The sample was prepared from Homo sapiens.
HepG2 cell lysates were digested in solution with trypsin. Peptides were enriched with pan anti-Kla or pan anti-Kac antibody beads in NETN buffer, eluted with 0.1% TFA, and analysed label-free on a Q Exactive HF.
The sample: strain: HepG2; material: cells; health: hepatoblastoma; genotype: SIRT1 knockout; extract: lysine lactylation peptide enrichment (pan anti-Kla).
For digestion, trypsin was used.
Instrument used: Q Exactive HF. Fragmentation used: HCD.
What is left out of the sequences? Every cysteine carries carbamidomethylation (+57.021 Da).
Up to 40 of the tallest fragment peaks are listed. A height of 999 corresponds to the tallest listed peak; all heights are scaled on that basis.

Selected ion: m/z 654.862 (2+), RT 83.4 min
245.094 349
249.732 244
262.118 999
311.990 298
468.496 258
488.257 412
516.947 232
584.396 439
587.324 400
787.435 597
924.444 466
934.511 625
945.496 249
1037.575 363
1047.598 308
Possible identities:
- FNLFK(+72.02)VQQGR (likely)
Neutral mass: 1307.709 Da
Fragment annotation: b(2)-NH3 at 245.094; b(2) at 262.118; y(4) at 488.257; y(5) at 587.324; y(6) at 787.435; y(7) at 934.511; y(8) at 1047.598